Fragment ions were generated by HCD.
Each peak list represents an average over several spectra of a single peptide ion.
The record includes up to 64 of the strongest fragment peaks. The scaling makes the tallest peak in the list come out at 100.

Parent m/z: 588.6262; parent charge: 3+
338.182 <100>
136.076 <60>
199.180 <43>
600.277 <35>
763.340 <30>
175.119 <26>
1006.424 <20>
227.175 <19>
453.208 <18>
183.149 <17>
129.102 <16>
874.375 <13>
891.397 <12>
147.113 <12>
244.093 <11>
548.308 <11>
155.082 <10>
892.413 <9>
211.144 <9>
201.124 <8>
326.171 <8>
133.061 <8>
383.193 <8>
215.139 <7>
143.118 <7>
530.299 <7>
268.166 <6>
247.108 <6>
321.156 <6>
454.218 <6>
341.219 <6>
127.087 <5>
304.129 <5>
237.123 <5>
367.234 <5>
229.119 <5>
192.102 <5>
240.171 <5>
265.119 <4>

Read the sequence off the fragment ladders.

The precursor ion (m/z 588.6262, charge 3+) has a neutral mass of 1762.857 Da.

Beginning at water plus a proton (19.018), read the y ions from the C-terminus:
y1 175.119: +156.101 = R
y2 338.182: +163.063 = Y
y3 453.208: +115.026 = D
y4 600.277: +147.069 = F
y5 763.340: +163.063 = Y
y6 891.397: +128.057 = Q
y7 1006.424: +115.027 = D
What is left from the last y ion to MH+: 757.44 = an open gap

b ions read from the N-terminal end; the starting point is a proton (1.007):
b2 227.175: +226.168 = perhaps L/I + L/I
b? 548.308: +321.133 = an open gap

Joining the ladders at b 548.308 and y 1006.424: 210.14 = maybe L/I + P; order not shown

The steps fix [226.168 Da][321.133 Da][210.14 Da]DQYFDYR, where a mass stands for residues that they leave open.

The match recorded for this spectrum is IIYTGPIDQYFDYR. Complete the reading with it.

226.168: II, 226.168 by calculation
321.133: YTG, 321.132 by calculation
210.14: PI, 210.137 by calculation
The whole peptide comes to 1762.857 Da, against 1762.857 measured.

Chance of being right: 99%
Labelled peaks: y1 (175.119), y2 (338.182), y3 (453.208), y4 (600.277), y5 (763.340), y6 (891.397), y7 (1006.424), b2 (227.175), b5 (548.308), y2-NH3 (321.156), y6-NH3 (874.375), b5-H2O (530.299), a2 (199.180), int(GP-CO) (127.087), int(GP) (155.082), int(PI-CO) (183.149), int(ID-CO) (201.124), int(PI) (211.144), int(ID) (229.119), int(YT-CO) (237.123), int(DQ) (244.093), int(YT-H2O) (247.108), int(YT) (265.119), int(GPI) (268.166), int(PID) (326.171), int(GPID) (383.193), imm Y (136.076), y3 13C (454.218), y6 13C (892.413)